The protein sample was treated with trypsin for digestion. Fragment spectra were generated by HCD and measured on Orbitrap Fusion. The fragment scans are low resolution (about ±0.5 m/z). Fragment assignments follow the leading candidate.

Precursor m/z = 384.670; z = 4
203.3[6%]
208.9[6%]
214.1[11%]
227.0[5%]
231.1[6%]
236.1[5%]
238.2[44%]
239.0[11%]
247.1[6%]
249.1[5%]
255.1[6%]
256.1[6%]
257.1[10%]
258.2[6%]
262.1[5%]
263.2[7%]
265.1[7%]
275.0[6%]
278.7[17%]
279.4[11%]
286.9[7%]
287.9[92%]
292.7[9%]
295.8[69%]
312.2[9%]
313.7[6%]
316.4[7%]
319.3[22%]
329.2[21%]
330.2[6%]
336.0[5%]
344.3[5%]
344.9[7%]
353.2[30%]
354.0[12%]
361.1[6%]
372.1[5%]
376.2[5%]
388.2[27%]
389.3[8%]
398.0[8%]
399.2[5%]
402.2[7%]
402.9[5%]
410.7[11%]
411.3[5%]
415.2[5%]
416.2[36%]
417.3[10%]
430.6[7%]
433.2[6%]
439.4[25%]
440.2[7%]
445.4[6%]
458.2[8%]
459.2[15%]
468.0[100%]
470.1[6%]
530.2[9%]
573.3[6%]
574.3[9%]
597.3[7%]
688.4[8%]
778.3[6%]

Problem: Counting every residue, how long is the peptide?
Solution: It contains 14 residues.

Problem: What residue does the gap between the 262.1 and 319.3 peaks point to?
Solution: A gap of 57.2 fits glycine (G), residue mass 57.0.

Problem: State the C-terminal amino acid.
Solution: Arginine, written R.

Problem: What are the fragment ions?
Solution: y2 +SR = 262.1, y3 +G = 319.3, y4²⁺ +R = 238.2, y5²⁺ +D = 295.8, y6²⁺ +D = 353.2, y7²⁺ +D = 410.7, y8²⁺ +G = 439.4, y9²⁺ +G = 468.0, b2 +GR = 214.1, b3 +D = 329.2, a4 = 388.2, a5 = 574.3, b3-NH3 or y9³⁺ = 312.2, b4 or b8²⁺ = 416.2, y6-NH3 or a7 = 688.4

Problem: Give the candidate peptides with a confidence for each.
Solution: GRDSWGGDDDRGSR
Reliability: 99%

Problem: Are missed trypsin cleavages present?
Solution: No cut occurred after R2 and R11, so the count is 2.

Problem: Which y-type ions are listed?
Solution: y2, y3, y4, y5, y6, y7, y8 and y9.

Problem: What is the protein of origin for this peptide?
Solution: DEAD-box ATP-dependent RNA helicase 3, chloroplastic (RH3, Q8L7S8), residues 670 to 683 (shared; other genes: 2).

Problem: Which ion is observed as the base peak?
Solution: That's y9²⁺ at m/z 468.0, in other words the last 9 residues (GGDDDRGSR), charge 2+.